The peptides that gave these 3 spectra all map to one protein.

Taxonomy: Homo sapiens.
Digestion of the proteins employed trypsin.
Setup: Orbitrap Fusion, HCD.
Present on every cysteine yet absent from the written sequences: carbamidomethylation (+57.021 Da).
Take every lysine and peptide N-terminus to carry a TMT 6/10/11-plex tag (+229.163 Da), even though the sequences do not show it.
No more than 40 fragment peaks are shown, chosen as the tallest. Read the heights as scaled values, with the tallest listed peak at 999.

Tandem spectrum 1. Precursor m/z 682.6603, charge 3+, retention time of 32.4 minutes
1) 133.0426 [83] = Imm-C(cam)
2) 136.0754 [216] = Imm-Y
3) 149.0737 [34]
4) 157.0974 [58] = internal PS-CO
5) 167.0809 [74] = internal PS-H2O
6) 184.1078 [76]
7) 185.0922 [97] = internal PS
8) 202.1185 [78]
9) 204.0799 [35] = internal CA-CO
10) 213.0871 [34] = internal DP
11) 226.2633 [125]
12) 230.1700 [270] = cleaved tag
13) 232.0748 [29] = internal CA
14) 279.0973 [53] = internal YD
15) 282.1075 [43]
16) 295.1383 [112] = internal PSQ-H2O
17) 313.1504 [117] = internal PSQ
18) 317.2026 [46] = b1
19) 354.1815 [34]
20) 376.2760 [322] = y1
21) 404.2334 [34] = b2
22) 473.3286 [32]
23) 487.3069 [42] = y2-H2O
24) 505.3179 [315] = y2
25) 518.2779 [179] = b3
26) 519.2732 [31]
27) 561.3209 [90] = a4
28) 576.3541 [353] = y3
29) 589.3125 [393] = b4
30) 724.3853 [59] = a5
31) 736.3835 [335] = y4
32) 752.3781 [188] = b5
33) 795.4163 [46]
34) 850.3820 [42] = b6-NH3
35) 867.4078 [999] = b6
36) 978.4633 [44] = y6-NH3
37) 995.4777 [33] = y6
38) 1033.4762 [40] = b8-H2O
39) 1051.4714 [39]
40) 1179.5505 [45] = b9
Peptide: SSNAYDPSQMCAEK [0.99]

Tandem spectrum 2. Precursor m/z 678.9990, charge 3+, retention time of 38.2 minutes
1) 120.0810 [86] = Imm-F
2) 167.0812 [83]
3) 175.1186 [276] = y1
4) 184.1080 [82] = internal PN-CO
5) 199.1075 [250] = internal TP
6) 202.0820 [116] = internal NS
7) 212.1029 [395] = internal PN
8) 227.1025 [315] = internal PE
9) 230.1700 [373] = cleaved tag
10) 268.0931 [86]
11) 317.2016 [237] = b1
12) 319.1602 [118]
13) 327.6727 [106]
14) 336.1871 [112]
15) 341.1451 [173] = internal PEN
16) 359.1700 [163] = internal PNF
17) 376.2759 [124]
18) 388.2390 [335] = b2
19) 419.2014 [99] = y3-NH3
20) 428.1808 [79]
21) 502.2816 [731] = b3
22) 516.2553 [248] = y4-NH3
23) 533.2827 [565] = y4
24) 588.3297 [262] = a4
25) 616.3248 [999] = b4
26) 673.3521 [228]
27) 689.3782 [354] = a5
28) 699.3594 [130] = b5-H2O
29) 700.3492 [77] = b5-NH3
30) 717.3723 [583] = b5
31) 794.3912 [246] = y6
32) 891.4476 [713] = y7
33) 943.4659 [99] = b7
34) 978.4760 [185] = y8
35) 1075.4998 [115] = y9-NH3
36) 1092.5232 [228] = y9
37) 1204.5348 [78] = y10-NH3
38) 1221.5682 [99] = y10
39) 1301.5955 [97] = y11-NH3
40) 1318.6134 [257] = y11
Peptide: SANNTPENSPNFPNFR [0.99]

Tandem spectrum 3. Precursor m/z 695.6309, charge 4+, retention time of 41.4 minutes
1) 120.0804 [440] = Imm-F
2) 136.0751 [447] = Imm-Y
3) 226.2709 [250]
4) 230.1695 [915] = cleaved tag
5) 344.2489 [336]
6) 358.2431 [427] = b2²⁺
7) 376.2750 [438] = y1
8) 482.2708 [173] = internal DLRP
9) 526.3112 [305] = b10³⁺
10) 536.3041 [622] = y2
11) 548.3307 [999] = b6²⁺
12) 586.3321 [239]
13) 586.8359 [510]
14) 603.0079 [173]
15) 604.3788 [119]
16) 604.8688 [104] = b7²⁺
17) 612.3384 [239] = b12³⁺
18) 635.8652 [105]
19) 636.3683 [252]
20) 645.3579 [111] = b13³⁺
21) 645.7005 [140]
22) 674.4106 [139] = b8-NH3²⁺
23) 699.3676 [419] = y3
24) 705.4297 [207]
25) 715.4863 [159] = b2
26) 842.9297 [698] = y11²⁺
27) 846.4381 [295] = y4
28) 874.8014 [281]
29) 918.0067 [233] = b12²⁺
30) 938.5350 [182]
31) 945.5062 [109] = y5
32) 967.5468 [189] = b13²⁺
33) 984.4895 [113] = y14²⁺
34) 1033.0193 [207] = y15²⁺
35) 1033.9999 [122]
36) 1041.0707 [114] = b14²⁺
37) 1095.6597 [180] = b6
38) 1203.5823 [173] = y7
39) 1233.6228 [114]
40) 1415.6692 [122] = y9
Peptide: QKPPADLRPDEEVFYCK [0.99]

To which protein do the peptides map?
Bromodomain adjacent to zinc finger domain protein 1A (BAZ1A, Q9NRL2).